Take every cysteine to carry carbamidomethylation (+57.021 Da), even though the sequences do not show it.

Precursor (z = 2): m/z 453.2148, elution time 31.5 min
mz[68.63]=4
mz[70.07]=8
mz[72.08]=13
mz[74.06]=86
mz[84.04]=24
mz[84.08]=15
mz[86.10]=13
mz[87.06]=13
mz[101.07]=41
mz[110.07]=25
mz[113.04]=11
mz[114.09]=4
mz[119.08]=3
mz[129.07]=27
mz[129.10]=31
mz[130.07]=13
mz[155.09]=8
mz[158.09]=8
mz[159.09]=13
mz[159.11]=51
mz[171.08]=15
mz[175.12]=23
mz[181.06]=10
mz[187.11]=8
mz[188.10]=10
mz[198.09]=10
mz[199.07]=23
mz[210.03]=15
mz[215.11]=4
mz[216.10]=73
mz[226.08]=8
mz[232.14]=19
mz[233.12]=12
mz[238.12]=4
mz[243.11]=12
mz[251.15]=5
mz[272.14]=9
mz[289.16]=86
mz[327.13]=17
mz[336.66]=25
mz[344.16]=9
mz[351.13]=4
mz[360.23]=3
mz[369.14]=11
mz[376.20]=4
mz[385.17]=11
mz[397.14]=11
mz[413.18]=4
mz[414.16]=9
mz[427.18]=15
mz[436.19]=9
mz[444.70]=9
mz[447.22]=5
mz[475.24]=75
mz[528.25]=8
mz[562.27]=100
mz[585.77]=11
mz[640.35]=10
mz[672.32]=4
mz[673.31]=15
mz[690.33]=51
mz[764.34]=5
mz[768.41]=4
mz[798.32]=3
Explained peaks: a1 74.06 | immonium Q-17 84.04 | immonium N 87.06 | immonium Q 101.07 | y1-17 158.09 | immonium W 159.09 | y1 175.12 | a2 188.10 | b2-18 198.09 | b2-17 199.07 | y2-17 215.11 | b2 216.10 | y2 232.14 | y4^2 238.12 | internal NQ 243.11 | y3-17 272.14 | y3 289.16 | b3-17 327.13 | y6-18^2 336.66 | b3 344.16 | b4-18 413.18 | b4-17 414.16 | parent-17^2 444.70 | y4 475.24 | y5 562.27 | y6-18 672.32 | y6-17 673.31 | y6 690.33
ID: TNQSWGGR (prob. 0.99)
Formula: C37H56N14O13
Explained intensity: 65%
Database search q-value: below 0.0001
From protein: Argininosuccinate lyase (argH, P50987)
Neutral mass: 904.415 Da

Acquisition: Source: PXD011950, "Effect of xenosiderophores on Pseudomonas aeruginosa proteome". Sample species: Pseudomonas aeruginosa PAO1. Recorded for this sample: strain: PAO1; material: cell lysate; medium: iron-starvation medium. The protein sample was treated with trypsin for digestion. Measurements were performed with Q Exactive as the instrument.